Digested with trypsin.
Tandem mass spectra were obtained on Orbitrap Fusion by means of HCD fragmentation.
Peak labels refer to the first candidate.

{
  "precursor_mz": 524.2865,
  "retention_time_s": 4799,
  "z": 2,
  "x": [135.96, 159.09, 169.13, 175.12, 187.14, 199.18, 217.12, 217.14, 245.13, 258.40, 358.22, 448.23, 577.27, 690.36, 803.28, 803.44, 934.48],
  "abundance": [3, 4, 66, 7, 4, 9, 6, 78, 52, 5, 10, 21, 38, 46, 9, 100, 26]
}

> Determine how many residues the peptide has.
Residue count: 8.

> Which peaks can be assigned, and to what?
y1 = 175.12 | y3 = 448.23 | y4 = 577.27 | y5 = 690.36 | y6 = 803.44 | y7 = 934.48 | b2 = 245.13 | b3 = 358.22 | a2 = 217.14 | immonium W = 159.09

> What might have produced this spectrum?
LMLLESWR (prob. 99%)

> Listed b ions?
b2 and b3.

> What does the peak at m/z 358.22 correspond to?
The peak at m/z 358.22 is b3: the first 3 residues (LML), charge 1+.

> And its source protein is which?
Crooked neck-like protein 1 (CRNKL1, Q9BZJ0), residues 752 to 759.

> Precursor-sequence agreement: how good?
The calculated m/z comes out at 524.2864, for an error of +0.2 ppm.